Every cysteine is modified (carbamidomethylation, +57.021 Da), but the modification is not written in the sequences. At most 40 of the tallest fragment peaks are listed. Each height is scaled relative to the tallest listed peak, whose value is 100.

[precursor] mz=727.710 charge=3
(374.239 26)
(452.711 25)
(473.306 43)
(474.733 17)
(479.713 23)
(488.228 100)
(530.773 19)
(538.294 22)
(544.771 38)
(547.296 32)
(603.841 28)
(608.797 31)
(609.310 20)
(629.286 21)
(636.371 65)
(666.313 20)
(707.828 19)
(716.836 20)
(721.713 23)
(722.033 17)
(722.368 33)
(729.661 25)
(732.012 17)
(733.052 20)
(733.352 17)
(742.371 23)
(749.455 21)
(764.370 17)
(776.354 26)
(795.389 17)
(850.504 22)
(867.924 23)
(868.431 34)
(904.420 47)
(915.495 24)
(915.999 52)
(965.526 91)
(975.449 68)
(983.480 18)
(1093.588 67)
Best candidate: NQKEEFQALQDTLYVLGGK 0.99
Modifications: none; Molecular formula: C97H153N25O32; Monoisotopic mass: 2180.1113 Da; Precursor neutral mass: 2180.108 Da; Order not fixed by the main ion series: N1-E5, L16-K19
Annotation: {"y4": 374.239, "b7++": 452.711, "y5": 473.306, "b8-NH3++": 479.713, "b8++": 488.228, "y10-H2O++": 538.294, "b9++": 544.771, "y10++": 547.296, "y11++": 603.841, "b10++": 608.797, "b5": 629.286, "y6": 636.371, "b11++": 666.313, "b12-H2O++": 707.828, "b12++": 716.836, "p-NH3+++": 722.033, "p-NH3+++ M+1": 722.368, "y7": 749.455, "b13-H2O++": 764.370, "b6": 776.354, "y8": 850.504, "b7": 904.420, "y9": 965.526, "b8": 975.449, "y10": 1093.588}

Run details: The analysed material came from Flavobacterium sp. F52. Conditions of this sample: strain: DSM2064 (UW101); material: whole cells; medium: minimal A medium with xyloglucan. The digestion used trypsin. Run on Orbitrap Fusion.